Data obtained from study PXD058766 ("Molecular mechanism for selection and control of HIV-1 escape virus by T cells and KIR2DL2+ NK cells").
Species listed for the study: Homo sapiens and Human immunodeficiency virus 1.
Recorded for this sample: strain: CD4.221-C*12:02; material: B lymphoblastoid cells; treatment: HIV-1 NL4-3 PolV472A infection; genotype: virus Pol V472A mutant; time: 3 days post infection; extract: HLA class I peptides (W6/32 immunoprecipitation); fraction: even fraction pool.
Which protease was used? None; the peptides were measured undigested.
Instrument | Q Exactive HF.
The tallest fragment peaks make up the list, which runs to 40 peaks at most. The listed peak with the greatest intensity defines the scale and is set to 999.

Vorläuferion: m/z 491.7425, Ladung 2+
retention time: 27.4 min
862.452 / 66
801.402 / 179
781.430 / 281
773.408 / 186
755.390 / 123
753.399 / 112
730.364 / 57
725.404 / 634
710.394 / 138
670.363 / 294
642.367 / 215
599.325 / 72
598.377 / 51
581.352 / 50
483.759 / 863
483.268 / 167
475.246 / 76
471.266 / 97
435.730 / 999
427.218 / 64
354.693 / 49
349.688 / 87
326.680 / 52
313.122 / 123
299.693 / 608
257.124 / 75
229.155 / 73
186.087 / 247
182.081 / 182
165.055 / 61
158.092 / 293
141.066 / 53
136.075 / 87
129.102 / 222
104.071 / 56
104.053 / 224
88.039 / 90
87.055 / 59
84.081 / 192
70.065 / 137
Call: RAKDGAAMY [likely, 75%]; alternatively REKQGAMY [long shot, 25%]
Neutral mass: 981.470 Da
Fragment annotation, taking the likeliest candidate:
- immonium K-NH3, 84.081
- immonium D, 88.039
- immonium M, 104.053
- immonium Y, 136.075
- y1, 182.081
- y2, 313.122
- b7-H2O 2+, 326.680
- b4, 471.266
- b6, 599.325
- a7, 642.367
- b7, 670.363
- a8, 773.408
- b8, 801.402